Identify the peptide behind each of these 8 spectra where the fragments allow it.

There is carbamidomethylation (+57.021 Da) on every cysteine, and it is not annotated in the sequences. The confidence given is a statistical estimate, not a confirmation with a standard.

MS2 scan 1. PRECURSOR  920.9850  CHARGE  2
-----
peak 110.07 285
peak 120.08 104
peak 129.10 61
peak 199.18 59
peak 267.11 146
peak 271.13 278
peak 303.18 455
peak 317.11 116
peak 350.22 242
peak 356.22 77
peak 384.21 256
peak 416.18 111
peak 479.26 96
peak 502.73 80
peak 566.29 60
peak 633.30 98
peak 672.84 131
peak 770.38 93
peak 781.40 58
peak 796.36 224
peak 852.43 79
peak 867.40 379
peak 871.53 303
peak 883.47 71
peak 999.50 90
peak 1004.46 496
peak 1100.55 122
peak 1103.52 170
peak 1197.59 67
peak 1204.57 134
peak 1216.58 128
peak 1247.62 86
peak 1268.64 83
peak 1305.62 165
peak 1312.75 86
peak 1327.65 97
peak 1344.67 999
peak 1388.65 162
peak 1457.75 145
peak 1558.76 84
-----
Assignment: no reliable match

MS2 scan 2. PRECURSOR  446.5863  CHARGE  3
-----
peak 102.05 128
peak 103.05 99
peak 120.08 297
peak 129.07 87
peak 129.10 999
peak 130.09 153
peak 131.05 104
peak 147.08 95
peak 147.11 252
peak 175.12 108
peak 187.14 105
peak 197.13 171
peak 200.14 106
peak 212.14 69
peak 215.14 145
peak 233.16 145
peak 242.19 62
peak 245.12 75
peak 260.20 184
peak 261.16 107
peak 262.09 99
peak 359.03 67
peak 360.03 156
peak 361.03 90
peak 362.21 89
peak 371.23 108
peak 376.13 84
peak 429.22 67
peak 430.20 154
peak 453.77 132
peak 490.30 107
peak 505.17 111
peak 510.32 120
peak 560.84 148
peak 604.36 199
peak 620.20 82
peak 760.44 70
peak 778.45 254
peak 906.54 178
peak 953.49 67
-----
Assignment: [Acetyl]-SSTLKNFKEIK at M+1
Estimated confidence: 0.90
Molecular formula: C60H101N15O19
Order not shown by the fragments: N6-E9
Annotation: 102.05 -> a1 | 120.08 -> Imm-F | 129.10 -> y1-H2O | 130.09 -> y1-NH3 | 147.11 -> y1 | 242.19 -> y2-H2O | 260.20 -> y2 | 371.23 -> y3-H2O | 453.77 -> y7 2+ | 510.32 -> y8 2+ | 560.84 -> y9 2+ | 604.36 -> y10 2+ | 760.44 -> y6-H2O | 778.45 -> y6 | 906.54 -> y7

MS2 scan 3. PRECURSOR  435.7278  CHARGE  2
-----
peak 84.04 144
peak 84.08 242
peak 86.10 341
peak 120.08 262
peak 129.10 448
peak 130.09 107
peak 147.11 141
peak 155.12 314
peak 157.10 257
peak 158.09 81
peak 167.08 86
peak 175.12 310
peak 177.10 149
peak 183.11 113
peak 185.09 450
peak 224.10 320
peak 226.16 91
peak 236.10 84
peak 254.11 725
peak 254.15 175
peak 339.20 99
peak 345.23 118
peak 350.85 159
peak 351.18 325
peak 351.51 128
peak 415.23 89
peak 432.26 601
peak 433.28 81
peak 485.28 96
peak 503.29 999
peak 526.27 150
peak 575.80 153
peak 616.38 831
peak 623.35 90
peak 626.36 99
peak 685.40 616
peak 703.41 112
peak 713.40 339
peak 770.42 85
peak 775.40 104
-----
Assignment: [Acetyl]-NPNLQSR
Estimated confidence: 0.90
Molecular formula: C35H59N13O13
Order not shown by the fragments: N1-P2, L4-S6
Annotation: 84.04 -> Imm-Q-NH3 | 86.10 -> Imm-L/I | 158.09 -> y1-NH3 | 175.12 -> y1 | 236.10 -> b2-H2O | 254.11 -> b2 | 485.28 -> y4-H2O | 503.29 -> y4

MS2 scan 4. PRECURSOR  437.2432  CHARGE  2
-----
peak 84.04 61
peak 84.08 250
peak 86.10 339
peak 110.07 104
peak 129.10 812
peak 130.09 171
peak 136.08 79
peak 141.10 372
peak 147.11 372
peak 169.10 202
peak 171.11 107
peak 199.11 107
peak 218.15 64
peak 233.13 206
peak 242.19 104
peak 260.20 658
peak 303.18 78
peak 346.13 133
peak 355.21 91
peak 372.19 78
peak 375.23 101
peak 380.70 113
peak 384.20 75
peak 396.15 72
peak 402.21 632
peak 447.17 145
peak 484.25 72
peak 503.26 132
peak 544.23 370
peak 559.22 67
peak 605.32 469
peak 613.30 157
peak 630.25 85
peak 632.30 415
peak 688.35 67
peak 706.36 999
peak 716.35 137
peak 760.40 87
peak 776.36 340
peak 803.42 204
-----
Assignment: unidentified

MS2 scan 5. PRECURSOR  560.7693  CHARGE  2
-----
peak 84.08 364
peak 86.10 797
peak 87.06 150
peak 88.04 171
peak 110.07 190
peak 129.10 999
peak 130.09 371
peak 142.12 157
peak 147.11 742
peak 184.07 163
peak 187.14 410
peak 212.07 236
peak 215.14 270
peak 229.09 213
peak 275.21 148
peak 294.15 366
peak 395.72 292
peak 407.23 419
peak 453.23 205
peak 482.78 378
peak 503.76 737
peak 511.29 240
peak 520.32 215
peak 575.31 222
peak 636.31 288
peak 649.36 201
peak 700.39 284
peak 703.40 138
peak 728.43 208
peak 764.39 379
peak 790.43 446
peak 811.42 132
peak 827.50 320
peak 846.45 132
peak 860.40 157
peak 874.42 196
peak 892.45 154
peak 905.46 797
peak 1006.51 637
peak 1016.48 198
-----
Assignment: NNQDEILM[Oxidation]K
Estimated confidence: 0.99
Molecular formula: C45H77N13O18S
Order not shown by the fragments: none
Annotation: 84.08 -> Imm-K-NH3 | 86.10 -> Imm-L/I | 87.06 -> a1 | 88.04 -> Imm-D | 129.10 -> y1-H2O | 130.09 -> y1-NH3 | 147.11 -> y1 | 212.07 -> b2-NH3 | 229.09 -> b2 | 294.15 -> y2 | 407.23 -> y3 | 520.32 -> y4 | 649.36 -> y5 | 700.39 -> y6-CH4SO | 764.39 -> y6 | 892.45 -> y7

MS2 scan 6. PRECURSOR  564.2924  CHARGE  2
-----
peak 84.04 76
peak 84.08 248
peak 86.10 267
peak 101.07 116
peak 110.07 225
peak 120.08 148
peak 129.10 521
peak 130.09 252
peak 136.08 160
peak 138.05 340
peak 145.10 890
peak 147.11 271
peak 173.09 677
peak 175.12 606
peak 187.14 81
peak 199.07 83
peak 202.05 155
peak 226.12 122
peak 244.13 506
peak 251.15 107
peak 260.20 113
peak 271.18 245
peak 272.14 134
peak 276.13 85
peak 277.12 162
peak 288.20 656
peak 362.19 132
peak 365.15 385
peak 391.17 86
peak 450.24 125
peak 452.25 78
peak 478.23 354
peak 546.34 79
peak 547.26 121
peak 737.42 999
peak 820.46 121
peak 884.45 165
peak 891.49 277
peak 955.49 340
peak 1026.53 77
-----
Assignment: unidentified

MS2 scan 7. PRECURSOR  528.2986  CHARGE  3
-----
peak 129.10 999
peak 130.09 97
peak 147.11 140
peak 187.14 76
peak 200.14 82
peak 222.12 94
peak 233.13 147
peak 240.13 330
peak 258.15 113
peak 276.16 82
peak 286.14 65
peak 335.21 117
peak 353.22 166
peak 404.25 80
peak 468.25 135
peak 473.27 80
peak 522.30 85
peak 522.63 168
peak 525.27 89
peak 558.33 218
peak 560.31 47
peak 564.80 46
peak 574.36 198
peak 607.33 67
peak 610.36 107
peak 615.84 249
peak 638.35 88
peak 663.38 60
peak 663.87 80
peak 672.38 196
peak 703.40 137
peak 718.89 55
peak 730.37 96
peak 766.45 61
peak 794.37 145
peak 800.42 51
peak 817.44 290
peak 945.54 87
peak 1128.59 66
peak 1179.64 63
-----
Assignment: unassigned

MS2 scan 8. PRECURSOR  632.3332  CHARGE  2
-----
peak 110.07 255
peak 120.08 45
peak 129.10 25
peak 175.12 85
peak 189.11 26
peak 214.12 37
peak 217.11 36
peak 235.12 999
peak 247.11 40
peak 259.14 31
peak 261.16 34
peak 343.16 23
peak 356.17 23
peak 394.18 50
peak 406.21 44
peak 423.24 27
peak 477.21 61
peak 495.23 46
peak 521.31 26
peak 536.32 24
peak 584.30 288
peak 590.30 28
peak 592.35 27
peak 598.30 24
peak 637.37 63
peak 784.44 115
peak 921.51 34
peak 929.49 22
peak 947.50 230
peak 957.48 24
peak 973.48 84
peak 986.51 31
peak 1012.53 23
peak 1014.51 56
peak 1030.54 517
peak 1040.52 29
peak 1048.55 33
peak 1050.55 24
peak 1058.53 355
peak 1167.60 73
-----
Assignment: unassigned

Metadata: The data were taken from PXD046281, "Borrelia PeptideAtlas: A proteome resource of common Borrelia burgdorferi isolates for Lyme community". The sample analysed here came from Borreliella burgdorferi. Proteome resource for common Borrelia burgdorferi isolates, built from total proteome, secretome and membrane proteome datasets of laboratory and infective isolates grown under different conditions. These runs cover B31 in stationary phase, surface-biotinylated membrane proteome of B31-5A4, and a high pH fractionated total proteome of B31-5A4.